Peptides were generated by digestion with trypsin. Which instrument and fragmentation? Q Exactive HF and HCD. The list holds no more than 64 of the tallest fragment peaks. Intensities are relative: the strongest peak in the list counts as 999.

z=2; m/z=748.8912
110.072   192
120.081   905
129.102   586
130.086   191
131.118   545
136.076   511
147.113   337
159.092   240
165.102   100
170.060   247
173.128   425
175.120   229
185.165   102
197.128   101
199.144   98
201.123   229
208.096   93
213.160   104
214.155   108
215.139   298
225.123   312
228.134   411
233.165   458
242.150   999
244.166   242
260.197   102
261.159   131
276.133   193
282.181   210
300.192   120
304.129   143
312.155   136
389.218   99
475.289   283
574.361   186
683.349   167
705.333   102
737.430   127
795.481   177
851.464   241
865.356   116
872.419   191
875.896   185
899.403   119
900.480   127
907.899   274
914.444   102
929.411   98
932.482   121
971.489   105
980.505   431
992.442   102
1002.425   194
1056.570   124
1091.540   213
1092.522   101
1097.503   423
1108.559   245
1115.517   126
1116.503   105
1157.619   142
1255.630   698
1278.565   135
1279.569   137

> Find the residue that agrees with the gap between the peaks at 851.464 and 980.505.
A residue mass of 129.043, that of glutamate (E), matches the observed gap of 129.041.

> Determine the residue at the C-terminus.
The residue is lysine (K).

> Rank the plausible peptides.
LQFQENYVNTIK (high)

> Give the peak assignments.
120.081 Imm-F; 129.102 y1-H2O; 130.086 y1-NH3; 136.076 Imm-Y; 147.113 y1; 197.128 int(TI-H2O); 214.155 a2; 215.139 int(TI); 225.123 b2-NH3; 242.150 b2; 260.197 y2; 276.133 int(QF); 389.218 b3; 475.289 y4; 574.361 y5; 683.349 y11-H2O^2+; 851.464 y7; 980.505 y8; 1091.540 y9-NH3; 1108.559 y9; 1255.630 y10
Further peaks fit a co-eluting peptide: FLGESSGSTVYLHC(+57.02)AVEAC(+57.02)R, charge 3, m/z 748.35; its peaks: 175.120 y1; 261.159 b2; 705.333 y6; 1002.425 y8; 1115.517 y9; 1278.565 y10